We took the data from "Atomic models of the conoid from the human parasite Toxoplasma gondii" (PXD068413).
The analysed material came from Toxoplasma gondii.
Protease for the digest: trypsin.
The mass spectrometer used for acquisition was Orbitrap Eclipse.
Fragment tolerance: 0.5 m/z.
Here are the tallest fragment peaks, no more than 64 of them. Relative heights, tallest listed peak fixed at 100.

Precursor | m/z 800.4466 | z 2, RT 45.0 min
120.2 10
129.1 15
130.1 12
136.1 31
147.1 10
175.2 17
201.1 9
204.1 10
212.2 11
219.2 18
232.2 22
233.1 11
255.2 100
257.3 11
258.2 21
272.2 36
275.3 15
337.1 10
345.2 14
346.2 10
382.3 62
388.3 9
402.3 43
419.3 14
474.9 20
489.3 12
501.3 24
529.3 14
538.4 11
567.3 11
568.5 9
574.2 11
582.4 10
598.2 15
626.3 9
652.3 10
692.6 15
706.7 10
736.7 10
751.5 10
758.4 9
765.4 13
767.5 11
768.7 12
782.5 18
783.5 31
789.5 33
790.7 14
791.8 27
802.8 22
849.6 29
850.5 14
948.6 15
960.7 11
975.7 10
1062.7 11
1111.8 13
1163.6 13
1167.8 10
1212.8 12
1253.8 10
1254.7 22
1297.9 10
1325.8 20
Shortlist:
#1 RNVPAPVDVYTIQK (0.99)
PTMs: none
Elemental formula: C72H118N20O21
Monoisotopic mass: 1598.8780 Da
Share of listed intensity explained: 27%
Bond coverage: 7 of 13
Precursor neutral mass: 1598.879 Da
Peak assignments:
- a1 or y1-H2O, 129.1
- imm(Y), 136.1
- y1, 147.1
- y2-H2O, 257.3
- y2-NH3, 258.2
- y2, 275.3
- y3, 388.3
- y4, 489.3
- b5, 538.4
- y5, 652.3
- y6, 751.5
- precursor-H2O++, 791.8
- b8, 849.6
- b8 13C, 850.5
- b9, 948.6
- y9, 1062.7
- b10, 1111.8
- b11 or y11-H2O, 1212.8
- b12, 1325.8